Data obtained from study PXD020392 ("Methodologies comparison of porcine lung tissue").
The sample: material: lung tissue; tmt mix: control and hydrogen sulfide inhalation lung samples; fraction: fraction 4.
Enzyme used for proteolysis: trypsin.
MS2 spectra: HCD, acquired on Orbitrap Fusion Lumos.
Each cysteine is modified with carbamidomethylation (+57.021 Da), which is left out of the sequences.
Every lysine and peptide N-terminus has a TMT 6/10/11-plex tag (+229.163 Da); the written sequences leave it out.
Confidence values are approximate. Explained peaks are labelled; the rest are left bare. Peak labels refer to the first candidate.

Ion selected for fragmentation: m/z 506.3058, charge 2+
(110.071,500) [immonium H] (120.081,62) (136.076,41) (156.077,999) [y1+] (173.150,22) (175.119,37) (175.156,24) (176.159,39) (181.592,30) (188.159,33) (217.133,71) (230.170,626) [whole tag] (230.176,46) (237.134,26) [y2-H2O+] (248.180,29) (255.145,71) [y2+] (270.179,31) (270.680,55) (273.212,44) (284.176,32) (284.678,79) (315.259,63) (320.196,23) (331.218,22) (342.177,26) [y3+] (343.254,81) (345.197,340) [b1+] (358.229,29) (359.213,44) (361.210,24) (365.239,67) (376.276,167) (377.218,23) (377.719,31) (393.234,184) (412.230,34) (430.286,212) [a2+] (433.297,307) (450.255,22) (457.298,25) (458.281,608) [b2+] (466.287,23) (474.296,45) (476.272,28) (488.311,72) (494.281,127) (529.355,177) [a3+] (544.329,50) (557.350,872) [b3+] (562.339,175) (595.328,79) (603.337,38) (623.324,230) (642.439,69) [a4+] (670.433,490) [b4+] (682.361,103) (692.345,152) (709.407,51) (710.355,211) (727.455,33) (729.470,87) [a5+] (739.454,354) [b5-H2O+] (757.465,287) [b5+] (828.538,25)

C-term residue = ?
Histidine [H].

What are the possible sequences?
1) DLVLSVH [0.98]

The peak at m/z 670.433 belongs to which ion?
Ion b4+ is the peak at m/z 670.433: the first 4 residues (DLVL), charge 1+.

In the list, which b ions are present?
b1, b2, b3, b4 and b5.